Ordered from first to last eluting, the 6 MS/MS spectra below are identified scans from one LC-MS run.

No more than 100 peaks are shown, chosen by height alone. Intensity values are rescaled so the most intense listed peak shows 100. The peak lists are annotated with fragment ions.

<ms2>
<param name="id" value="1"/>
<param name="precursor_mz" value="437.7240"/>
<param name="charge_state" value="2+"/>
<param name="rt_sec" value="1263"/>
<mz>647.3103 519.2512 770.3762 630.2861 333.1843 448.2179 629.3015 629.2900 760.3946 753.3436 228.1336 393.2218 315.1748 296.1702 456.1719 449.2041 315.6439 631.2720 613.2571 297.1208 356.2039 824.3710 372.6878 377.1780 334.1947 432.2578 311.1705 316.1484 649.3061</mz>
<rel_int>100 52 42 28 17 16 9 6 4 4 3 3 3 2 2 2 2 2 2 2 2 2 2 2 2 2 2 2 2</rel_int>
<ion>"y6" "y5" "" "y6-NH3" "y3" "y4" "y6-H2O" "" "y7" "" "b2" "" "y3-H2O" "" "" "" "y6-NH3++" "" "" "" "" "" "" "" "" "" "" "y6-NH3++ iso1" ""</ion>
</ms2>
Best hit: NLQADGTR
Confidence in the match: high

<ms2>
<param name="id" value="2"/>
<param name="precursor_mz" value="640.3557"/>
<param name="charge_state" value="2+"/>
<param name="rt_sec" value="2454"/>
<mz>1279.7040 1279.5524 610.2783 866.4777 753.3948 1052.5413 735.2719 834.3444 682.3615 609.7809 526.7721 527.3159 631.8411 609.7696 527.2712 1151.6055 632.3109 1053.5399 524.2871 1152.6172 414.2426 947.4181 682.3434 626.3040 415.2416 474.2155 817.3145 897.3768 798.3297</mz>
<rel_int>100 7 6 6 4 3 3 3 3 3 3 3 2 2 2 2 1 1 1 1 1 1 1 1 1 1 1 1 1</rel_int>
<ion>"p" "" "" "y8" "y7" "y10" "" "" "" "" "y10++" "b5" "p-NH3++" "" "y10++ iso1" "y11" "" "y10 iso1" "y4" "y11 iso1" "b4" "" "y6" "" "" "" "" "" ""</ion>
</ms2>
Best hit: KVGELAGTSVYR
Confidence in the match: high

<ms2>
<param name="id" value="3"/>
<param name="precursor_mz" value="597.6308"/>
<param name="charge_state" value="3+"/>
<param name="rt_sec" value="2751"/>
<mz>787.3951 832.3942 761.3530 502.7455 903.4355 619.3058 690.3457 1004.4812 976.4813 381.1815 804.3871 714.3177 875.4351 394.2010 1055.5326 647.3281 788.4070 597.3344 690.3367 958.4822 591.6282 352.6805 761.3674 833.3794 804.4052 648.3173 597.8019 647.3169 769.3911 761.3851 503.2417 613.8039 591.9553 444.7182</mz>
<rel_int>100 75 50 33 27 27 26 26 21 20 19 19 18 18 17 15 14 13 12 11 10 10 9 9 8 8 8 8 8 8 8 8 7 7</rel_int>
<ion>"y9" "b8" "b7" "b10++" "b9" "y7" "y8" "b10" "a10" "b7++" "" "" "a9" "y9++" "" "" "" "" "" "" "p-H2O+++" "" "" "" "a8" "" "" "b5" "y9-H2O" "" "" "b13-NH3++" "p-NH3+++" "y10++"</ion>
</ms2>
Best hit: RFDIDGGAATPAASDAAGK
Confidence in the match: fairly high

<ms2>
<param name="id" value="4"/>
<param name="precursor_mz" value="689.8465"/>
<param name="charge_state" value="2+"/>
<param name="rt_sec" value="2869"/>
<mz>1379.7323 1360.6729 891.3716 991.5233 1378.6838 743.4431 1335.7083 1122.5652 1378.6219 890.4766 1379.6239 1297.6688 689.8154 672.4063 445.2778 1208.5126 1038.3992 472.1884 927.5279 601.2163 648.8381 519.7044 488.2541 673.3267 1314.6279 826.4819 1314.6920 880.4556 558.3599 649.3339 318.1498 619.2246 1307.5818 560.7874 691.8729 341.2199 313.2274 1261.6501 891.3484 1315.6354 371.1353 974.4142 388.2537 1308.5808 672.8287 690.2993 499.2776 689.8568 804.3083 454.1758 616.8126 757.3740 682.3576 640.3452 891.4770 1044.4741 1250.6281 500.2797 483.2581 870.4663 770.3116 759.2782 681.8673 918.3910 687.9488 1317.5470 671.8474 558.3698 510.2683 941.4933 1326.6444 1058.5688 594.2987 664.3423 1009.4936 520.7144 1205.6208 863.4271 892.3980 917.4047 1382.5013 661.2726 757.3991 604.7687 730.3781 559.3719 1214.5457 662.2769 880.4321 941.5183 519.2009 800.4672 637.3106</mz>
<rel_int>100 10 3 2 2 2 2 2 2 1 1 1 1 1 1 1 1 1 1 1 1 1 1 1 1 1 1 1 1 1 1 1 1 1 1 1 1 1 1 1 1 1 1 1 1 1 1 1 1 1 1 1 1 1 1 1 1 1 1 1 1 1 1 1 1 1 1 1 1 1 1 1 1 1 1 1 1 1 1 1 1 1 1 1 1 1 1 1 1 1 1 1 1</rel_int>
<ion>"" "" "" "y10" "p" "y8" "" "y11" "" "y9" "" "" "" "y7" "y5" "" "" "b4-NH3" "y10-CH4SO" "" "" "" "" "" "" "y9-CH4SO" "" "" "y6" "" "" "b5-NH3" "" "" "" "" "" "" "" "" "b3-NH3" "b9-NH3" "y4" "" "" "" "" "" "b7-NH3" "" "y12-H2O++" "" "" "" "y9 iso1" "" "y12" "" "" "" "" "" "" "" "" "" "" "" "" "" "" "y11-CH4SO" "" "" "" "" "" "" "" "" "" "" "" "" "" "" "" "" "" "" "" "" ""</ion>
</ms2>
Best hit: QQMTM[Oxidation]ANIGAGLK
Confidence in the match: fairly high
Likely interfering peptide: TRLEQEIATYR/2 at m/z 690.37, with 500.28 b4 | 510.27 y4 | 870.47 b7 | 880.46 y7 | 1009.49 y8 | 1205.62 b10

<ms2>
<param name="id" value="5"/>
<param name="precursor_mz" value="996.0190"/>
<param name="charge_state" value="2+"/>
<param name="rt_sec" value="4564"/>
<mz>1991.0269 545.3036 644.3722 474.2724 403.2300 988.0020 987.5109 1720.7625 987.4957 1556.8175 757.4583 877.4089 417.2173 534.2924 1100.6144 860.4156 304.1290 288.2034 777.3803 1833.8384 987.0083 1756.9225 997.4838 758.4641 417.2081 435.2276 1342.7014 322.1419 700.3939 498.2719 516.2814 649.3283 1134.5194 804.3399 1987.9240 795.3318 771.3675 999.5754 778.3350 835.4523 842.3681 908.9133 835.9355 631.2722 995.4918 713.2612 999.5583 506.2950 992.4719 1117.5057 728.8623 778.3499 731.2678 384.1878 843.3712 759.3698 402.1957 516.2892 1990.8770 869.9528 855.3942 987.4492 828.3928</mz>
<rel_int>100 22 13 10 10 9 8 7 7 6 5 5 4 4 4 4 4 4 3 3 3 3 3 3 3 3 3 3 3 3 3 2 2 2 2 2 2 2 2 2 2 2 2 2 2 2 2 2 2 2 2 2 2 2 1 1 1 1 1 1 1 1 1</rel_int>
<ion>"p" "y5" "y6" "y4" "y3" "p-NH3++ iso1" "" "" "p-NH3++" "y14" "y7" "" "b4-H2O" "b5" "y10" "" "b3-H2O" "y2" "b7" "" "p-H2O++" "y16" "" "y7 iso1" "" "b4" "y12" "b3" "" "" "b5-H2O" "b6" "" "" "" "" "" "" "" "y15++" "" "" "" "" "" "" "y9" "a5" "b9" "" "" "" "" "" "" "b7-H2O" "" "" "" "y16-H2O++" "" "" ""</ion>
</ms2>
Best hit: SFSIVDQNTNQLVAADLR
Confidence in the match: high

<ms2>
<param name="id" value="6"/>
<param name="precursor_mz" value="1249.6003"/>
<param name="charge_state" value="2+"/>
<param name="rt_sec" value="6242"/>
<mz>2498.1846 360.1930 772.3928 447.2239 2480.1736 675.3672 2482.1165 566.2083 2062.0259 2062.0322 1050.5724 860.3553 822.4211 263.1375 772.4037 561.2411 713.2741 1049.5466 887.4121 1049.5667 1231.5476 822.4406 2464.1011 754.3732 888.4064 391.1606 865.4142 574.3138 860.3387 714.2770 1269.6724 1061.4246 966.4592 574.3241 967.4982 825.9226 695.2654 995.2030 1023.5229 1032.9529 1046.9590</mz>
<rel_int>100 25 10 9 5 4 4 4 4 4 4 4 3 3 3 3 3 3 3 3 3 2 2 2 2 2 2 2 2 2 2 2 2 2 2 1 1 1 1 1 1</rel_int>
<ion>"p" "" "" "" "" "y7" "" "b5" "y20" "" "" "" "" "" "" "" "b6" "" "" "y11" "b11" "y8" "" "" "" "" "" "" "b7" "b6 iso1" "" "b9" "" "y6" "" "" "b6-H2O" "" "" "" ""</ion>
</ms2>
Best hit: SDYAEFFNSGIAFGGLFTGAEGLK
Confidence in the match: fairly high

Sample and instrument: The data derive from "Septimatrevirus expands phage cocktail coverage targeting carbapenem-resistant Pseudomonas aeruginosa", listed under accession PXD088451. Proteins were digested with trypsin. Instrument of acquisition: timsTOF HT.